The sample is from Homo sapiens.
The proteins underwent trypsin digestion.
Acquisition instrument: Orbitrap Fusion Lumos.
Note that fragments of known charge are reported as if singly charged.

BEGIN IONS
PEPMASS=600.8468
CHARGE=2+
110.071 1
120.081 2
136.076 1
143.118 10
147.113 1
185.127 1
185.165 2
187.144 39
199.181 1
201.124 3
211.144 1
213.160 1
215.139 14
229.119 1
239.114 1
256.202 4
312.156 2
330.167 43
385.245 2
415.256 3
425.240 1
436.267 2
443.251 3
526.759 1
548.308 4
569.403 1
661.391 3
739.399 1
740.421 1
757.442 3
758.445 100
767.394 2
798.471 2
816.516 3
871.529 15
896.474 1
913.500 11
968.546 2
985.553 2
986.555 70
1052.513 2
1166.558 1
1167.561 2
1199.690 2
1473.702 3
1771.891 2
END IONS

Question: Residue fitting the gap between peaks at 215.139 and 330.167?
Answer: Gap: 115.028 | Match: aspartate (D) | Residue mass: 115.027

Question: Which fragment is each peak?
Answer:
185.127	y1
385.245	y3
548.308	y4
661.391	y5
758.445	y6
871.529	y7
436.267	y7 2+
986.555	y8
215.139	b2
330.167	b3
443.251	b4
968.546	y8-H2O
312.156	b3-H2O
425.240	b4-H2O
187.144	a2
415.256	a4
201.124	VT internal
211.144	LP internal
229.119	LD internal
136.076	immonium Y

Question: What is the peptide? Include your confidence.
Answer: TLDLPIYVTR[Label:13C(6)15N(4)] [99%]